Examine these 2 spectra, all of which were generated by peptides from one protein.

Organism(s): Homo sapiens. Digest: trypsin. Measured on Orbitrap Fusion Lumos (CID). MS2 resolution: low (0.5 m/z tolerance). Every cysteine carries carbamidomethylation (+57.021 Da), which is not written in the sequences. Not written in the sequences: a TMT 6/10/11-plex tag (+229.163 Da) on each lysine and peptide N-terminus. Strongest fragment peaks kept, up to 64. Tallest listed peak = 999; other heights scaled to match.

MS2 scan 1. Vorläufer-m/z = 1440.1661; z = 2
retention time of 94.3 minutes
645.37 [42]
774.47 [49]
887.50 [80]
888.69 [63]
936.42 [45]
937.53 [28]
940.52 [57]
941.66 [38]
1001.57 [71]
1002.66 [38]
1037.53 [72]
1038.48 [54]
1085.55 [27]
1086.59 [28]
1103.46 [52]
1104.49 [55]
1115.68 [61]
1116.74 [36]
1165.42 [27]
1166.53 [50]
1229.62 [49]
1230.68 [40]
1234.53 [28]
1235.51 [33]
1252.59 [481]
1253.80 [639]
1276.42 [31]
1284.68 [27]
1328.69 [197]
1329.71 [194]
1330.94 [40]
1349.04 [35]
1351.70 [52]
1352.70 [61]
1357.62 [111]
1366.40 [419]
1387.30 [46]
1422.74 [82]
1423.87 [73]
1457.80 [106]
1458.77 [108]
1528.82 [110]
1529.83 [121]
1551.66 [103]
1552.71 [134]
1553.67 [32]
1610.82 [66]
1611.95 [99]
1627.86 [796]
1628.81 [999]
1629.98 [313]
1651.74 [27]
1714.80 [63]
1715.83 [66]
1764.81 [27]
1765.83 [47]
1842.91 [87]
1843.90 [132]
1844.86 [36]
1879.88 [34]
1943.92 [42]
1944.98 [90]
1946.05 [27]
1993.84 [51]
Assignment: NSVDELNNNVEAVSQTSSSSFQYM
Confidence: firm
Labelled peaks: 936.42 -> y(8), 1037.53 -> y(9), 1165.42 -> y(10), 1252.59 -> y(11), 1351.70 -> y(12), 1422.74 -> y(13), 1551.66 -> y(14), 1764.81 -> y(16), 645.37 -> b(4), 774.47 -> b(5), 887.50 -> b(6), 1001.57 -> b(7), 1115.68 -> b(8), 1229.62 -> b(9), 1328.69 -> b(10), 1457.80 -> b(11), 1528.82 -> b(12), 1627.86 -> b(13), 1714.80 -> b(14), 1842.91 -> b(15), 1943.92 -> b(16), 1234.53 -> y(11)-H2O, 1235.51 -> y(11)-NH3, 1610.82 -> b(13)-NH3, 937.53 -> y(8) 13C, 1002.66 -> b(7) 13C, 1038.48 -> y(9) 13C, 1116.74 -> b(8) 13C, 1230.68 -> b(9) 13C, 1329.71 -> b(10) 13C, 1423.87 -> y(13) 13C, 1458.77 -> b(11) 13C, 1529.83 -> b(12) 13C, 1628.81 -> b(13) 13C, 1715.83 -> b(14) 13C

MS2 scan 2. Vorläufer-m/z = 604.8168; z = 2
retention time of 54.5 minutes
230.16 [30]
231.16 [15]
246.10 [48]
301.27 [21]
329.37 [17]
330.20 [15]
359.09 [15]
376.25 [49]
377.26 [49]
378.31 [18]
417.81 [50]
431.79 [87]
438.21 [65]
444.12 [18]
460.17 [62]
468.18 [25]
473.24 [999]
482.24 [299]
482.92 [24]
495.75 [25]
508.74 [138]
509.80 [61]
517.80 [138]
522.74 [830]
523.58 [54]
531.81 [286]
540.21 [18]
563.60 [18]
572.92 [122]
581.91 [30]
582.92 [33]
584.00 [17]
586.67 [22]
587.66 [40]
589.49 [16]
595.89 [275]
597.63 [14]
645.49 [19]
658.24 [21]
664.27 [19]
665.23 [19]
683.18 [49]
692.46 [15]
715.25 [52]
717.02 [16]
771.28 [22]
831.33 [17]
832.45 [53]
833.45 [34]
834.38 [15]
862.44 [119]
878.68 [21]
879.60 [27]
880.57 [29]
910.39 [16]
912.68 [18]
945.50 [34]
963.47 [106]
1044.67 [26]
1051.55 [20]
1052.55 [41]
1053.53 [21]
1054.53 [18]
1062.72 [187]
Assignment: AHYGGFTVQ
Confidence: firm
Labelled peaks: 246.10 -> y(2), 771.28 -> y(7), 301.27 -> b(1), 438.21 -> b(2), 658.24 -> b(4), 715.25 -> b(5), 862.44 -> b(6), 431.79 -> b(6)++, 963.47 -> b(7), 482.24 -> b(7)++, 1062.72 -> b(8), 531.81 -> b(8)++, 945.50 -> b(7)-H2O, 473.24 -> b(7)-H2O++, 522.74 -> b(8)-H2O++, 595.89 -> p-H2O++

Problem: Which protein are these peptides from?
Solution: Fibrinogen beta chain (FGB, P02675).

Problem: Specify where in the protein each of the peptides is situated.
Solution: NSVDELNNNVEAVSQTSSSSFQYM (125-148), AHYGGFTVQ (354-362).

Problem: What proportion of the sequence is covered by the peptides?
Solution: 7% coverage, from 33 of 491 residues.